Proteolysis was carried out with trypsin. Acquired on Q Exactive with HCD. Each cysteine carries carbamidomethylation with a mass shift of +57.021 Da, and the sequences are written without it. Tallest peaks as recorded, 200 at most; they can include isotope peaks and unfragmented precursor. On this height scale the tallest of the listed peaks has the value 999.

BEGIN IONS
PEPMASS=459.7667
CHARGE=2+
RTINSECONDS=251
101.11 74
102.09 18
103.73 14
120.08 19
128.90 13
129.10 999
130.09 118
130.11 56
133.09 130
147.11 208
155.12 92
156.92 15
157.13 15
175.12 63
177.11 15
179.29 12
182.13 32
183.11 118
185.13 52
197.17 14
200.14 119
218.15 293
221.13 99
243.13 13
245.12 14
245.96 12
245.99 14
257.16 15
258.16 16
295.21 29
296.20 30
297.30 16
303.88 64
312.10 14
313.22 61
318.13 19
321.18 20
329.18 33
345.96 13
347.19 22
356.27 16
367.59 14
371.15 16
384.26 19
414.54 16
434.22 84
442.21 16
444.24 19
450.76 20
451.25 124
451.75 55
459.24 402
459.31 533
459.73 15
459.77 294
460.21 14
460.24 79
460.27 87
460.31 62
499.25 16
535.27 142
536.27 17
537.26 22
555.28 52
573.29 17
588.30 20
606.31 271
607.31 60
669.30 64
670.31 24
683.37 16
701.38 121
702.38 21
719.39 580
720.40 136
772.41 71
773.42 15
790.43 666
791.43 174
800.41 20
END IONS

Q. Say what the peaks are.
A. 147.11 y1+ | 218.15 y2+ | 347.19 y3+ | 434.22 y4+ | 535.27 y5+ | 606.31 y6+ | 719.39 y7+ | 790.43 y8+ | 200.14 b2+ | 313.22 b3+ | 384.26 b4+ | 701.38 b7+ | 772.41 b8+ | 129.10 y1-H2O+ | 130.09 y1-NH3+ | 329.18 y3-H2O+ | 588.30 y6-H2O+ | 182.13 b2-H2O+ | 183.11 b2-NH3+ | 295.21 b3-H2O+ | 296.20 b3-NH3+ | 683.37 b7-H2O+ | 101.11 a1+ | 356.27 a4+ | 450.76 prec-H2O++ | 451.25 prec-NH3++ | 459.77 prec++ | 157.13 int AL-CO | 185.13 int AL | 318.13 int TSE | 130.11 y1-H2O+ isotope | 451.75 prec-NH3++ isotope | 460.27 prec++ isotope | 536.27 y5+ isotope | 607.31 y6+ isotope | 702.38 b7+ isotope | 720.40 y7+ isotope | 773.42 b8+ isotope | 791.43 y8+ isotope

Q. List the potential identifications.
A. KALATSEAK (99%)